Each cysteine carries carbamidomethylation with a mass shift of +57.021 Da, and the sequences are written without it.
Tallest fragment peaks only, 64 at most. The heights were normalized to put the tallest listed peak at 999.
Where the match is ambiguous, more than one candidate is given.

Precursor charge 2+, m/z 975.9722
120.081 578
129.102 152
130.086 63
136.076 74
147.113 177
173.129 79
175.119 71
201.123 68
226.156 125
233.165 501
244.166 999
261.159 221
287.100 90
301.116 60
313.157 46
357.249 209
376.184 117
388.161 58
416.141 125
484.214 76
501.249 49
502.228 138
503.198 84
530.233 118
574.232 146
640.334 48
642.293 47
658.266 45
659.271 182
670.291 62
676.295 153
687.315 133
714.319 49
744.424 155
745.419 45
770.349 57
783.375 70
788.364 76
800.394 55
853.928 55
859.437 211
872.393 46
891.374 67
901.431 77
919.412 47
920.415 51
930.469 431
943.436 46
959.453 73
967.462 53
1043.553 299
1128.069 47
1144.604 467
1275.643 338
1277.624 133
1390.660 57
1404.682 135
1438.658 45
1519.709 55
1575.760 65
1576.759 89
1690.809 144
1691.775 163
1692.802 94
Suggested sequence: FLDGNEMTLADCNLLPK (high, 99%)
Mods: only the fixed ones
Molecular formula: C84H135N21O28S2
Error: +3.7 ppm
Explained intensity: 66%
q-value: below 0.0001
Source protein: Chloride intracellular channel protein 4 (CLIC4, Q9Y696)
Protein positions: 178-194
Neutral mass: 1949.930 Da
Order taken from the database: F1-L2, G4-N5, D11-L14
Labelled peaks:
244.166,y2+
120.081,imm. F
233.165,a2+
1144.604,y10+
930.469,y8+
1275.643,y11+
1043.553,y9+
261.159,b2+
859.437,y7+
357.249,y3+
659.271,b6-NH3+
147.113,y1+
676.295,b6+
129.102,y1-H2O+
1404.682,y12+
226.156,y2-H2O+
416.141,internal DGNE
376.184,b3+
287.100,internal DGN
1576.759,y14+ M+1
1575.760,y14+
130.086,y1-NH3+
301.116,internal GNE
967.462,prec-NH3++
501.249,internal CNLL

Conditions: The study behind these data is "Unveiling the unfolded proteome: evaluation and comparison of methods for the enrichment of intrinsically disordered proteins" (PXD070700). Organism of origin: Homo sapiens. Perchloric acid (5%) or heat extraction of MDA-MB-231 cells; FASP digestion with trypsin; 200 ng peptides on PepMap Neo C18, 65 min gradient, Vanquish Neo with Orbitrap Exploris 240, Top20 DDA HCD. Sample details: strain: MDA-MB-231; material: cells; health: breast adenocarcinoma; medium: DMEM with 10% fetal bovine serum. Digestion of the proteins employed trypsin. Run on Orbitrap Exploris 240, fragmented with HCD.